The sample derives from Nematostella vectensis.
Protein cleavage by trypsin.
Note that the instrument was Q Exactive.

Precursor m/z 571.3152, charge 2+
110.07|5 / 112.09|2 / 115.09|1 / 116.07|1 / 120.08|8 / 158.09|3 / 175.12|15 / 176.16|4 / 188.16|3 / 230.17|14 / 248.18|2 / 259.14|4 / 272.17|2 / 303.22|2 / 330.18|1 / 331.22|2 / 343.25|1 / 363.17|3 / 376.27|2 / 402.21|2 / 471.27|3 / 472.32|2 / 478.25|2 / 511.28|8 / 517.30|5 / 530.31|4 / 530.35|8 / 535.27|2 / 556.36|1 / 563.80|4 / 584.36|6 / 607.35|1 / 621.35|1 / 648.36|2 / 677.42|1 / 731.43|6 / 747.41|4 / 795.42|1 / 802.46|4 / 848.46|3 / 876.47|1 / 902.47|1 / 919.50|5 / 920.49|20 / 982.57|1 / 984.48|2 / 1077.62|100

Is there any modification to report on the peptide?
Yes. Modification entry: a TMT 6/10/11-plex tag on the N-terminus and oxidation on M3.

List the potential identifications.
[+229.1629]-TGM[+15.9949]IFATR - secure, 99%

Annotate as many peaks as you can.
175.12 (y1) | 230.17 (whole tag) | 120.08 (immonium F) | 731.43 (b5-CH4SO) | 584.36 (b4-CH4SO) | 259.14 (y2-NH3) | 802.46 (b6-CH4SO) | 747.41 (y7-CH4SO) | 158.09 (y1-NH3) | 471.27 (b3-CH4SO) | 648.36 (b4) | 331.22 (b1) | 303.22 (a1) | 112.09 (immonium R-NH3) | 535.27 (b3) | 330.18 (y3-NH3) | 607.35 (y5) | 795.42 (b5)

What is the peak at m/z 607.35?
Ion y5 is the peak at m/z 607.35: the last 5 residues (IFATR), charge 1+.

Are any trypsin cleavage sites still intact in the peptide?
Missed sites: 0.